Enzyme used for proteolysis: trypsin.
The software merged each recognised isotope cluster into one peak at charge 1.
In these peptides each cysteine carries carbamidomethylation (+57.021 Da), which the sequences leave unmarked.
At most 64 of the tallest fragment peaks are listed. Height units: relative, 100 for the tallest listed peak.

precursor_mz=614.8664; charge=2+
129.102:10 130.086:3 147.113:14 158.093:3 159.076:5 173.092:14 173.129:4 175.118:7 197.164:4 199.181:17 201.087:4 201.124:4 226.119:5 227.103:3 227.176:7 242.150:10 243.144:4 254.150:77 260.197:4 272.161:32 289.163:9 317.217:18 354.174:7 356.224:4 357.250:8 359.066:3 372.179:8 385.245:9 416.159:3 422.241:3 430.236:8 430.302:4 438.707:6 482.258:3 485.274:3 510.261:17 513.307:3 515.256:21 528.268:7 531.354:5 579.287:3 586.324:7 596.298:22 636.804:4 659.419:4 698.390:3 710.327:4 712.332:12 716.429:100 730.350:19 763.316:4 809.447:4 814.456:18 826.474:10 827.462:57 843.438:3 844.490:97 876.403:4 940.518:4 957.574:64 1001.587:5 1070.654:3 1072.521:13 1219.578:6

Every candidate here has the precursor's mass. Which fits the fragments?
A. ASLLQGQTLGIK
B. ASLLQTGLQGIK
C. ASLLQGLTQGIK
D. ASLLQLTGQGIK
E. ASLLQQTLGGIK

ASLLQGQTLGIK, candidate A.

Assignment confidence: firm
Matched peaks: y1 = 147.113 | y2 = 260.197 | y3 = 317.217 | y4 = 430.302 | y5 = 531.354 | y6 = 659.419 | y7 = 716.429 | y8 = 844.490 | y9 = 957.574 | y10 = 1070.654 | b2 = 159.076 | b3 = 272.161 | b4 = 385.245 | b5 = 513.307 | b7 = 698.390 | y1-H2O = 129.102 | y1-NH3 = 130.086 | y8-H2O = 826.474 | y8-NH3 = 827.462 | b3-H2O = 254.150 | a4 = 357.250 | SL-CO internal = 173.129 | LL-CO internal = 199.181 | SL internal = 201.124 | LL internal = 227.176 | LQ internal = 242.150